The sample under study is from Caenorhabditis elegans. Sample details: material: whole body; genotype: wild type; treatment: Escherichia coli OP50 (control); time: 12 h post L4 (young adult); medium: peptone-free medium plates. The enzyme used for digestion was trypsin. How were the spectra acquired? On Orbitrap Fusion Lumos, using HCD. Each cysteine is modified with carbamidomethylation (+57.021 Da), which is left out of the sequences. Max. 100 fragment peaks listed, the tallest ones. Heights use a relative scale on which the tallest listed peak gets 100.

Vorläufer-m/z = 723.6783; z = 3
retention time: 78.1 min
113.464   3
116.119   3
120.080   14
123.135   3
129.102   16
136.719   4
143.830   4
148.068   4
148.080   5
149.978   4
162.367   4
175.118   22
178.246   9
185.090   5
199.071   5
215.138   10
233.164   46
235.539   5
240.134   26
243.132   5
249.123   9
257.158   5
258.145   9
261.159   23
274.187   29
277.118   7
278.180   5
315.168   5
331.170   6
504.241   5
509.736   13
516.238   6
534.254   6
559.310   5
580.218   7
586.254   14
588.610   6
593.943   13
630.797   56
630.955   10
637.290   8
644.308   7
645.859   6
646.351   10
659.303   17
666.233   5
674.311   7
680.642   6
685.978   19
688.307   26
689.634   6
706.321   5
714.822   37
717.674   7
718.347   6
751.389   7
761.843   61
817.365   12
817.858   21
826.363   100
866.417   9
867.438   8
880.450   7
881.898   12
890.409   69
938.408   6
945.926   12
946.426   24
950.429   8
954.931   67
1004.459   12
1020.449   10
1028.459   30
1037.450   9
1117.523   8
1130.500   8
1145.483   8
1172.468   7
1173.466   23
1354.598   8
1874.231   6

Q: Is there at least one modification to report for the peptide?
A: No, none.

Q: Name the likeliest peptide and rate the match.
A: IFEKEFDLENNESENRR (99%)

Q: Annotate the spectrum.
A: F immonium 120.080; y1 175.118; internal-LE-CO 215.138; a2 233.164; internal-EK-H2O 240.134; internal-LE 243.132; internal-FE-CO 249.123; internal-EK 258.145; b2 261.159; internal-FE 277.118; b5-H2O++ 315.168; y5++ 331.170; y8++ 509.736; internal-FEKE 534.254; y14+++ 593.943; y10++ 630.797; y5-NH3 644.308; y16+++ 685.978; y11++ 688.307; p-H2O+++ 717.674; y12++ 761.843; y13-H2O++ 817.365; y13-NH3++ 817.858; y13++ 826.363; y14-NH3++ 881.898; y14++ 890.409; y15-H2O++ 945.926; y15-NH3++ 946.426; y15++ 954.931; y16++ 1028.459